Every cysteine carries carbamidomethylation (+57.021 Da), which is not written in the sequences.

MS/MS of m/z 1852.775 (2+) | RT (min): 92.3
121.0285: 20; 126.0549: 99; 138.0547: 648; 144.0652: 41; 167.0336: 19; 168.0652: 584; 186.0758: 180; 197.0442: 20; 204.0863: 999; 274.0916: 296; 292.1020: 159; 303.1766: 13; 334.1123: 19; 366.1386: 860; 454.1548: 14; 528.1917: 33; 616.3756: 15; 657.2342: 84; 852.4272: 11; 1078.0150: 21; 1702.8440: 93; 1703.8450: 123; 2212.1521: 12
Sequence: none found
Precursor neutral mass: 3703.535 Da

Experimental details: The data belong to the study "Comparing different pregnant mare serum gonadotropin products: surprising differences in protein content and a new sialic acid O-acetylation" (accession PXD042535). Organism(s): Equus caballus. The study compares the protein composition and the site-specific N-glycosylation of four commercial pregnant mare serum gonadotropin (equine chorionic gonadotropin) products by proteomics. Each product is one run, analysed for protein identification and glycopeptides. Sample conditions: material: pregnant mare serum gonadotropin product; product: company D. Digestion of the proteins employed trypsin. The instrument in this experiment was Q Exactive.